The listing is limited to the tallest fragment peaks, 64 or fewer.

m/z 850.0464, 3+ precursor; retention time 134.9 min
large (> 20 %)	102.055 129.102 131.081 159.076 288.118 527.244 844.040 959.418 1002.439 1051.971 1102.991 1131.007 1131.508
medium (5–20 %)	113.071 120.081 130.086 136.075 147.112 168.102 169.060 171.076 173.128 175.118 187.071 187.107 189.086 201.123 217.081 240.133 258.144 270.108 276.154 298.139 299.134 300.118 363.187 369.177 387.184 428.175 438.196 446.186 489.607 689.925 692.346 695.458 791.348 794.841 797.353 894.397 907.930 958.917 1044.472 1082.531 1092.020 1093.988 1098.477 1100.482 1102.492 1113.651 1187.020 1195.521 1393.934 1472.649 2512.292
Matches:
1. SAEGTVSETVDTC[Carbamidomethyl]EKFDSEISEK, 0.99
Modifications: carbamidomethylation on C13 | Chemical formula: C104H166N26O46S | Monoisotopic mass: 2547.1170 Da | Share of listed intensity explained: 81% | Cleavages seen: 13 of 22 | Precursor neutral mass: 2547.117 Da | Order not fixed by the main ion series: S1-A2, T9-D11, T12-E14, K15-D17, S18-I20
Identified fragments:
ion	m/z
y17^2	1002.439
y20^2 M+1	1131.508
b2	159.076
a2	131.081
precursor-18^3	844.040
E immonium	102.055
y18^2	1051.971
b3	288.118
y20^2	1131.007
b6-18	527.244
y1-18	129.102
y19^2 M+1	1102.991
y16^2 M+1	959.418
internal SE	217.081
y21^2	1195.521
y16^2	958.917
y1	147.112
b5-18	428.175
F immonium	120.081
internal EG	187.071
y15^2	894.397
internal SE-28	189.086
internal EG-18	169.060
b3-18	270.108
internal TV-28	173.128
b5	446.186
y21^3	797.353
y19^2	1102.492
internal VS	187.107
y6	692.346
y12	1472.649
y9	1082.531
y1-17	130.086
internal EGTV	387.184
y2-18	258.144
internal TV	201.123
y3	363.187
y21-17^2	1187.020
y19-17^2	1093.988
y2	276.154

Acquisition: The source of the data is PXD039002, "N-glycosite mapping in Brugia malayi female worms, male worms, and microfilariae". The biological source of the sample is Brugia malayi. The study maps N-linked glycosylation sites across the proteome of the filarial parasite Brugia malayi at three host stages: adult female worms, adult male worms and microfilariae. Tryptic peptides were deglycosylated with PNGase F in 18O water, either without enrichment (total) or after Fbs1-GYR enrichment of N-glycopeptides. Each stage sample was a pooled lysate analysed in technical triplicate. Experimental condition: material: whole worms; time: adult male; treatment: PNGase F deglycosylation in 18O water; extract: total tryptic peptides (no enrichment). Protein cleavage by trypsin. Source instrument: Q Exactive.